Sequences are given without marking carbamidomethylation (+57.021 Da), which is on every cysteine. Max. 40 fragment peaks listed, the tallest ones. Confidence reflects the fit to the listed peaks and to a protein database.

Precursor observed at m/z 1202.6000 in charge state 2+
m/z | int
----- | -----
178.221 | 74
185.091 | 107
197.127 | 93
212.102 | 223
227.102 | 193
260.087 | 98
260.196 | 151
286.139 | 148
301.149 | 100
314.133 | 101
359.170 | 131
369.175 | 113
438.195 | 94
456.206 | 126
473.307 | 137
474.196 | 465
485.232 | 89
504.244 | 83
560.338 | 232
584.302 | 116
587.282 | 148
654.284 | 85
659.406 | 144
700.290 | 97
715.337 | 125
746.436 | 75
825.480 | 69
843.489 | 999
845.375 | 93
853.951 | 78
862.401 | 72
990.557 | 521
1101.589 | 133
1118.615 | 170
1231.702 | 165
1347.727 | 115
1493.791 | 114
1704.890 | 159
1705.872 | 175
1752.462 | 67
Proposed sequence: GDLTSPEPNFDIQFPSVSNVLK 0.99
PTMs: none
Molecular formula: C108H166N26O36
Calculated monoisotopic mass: 2403.1958 Da
Precursor error: -4.3 ppm
Explained intensity: 85%
From protein: Translocation and assembly module TamB C-terminal domain-containing protein (Fjoh_4592, A5FB26)
Residues: 1240-1261
Labelled peaks: 260.20 (y2) | 473.31 (y4) | 560.34 (y5) | 659.41 (y6) | 746.44 (y7) | 843.49 (y8) | 990.56 (y9) | 1118.62 (y10) | 1231.70 (y11) | 1493.79 (y13) | 1704.89 (y15) | 286.14 (b3) | 825.48 (y8-H2O) | 1101.59 (y10-NH3) | 369.18 (b4-H2O) | 456.21 (b5-H2O) | 185.09 (internal SP) | 212.10 (internal PN) | 227.10 (internal PE) | 301.15 (internal VSN) | 314.13 (internal SPE) | 359.17 (internal PNF) | 438.20 (internal PEPN) | 474.20 (internal PNFD) | 485.23 (internal PSVSN) | 504.24 (internal FDIQ) | 584.30 (internal PSVSNV) | 587.28 (internal PNFDI) | 700.29 (internal PEPNFD) | 715.34 (internal PNFDIQ)

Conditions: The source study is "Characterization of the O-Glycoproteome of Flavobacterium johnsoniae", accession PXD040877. Sample organism: Flavobacterium johnsoniae UW101. Conditions of this sample: strain: UW101; material: soluble fraction; extract: SDS-PAGE gel bands, trypsin digest. The digesting enzyme was trypsin. Data were collected on Orbitrap Fusion Lumos.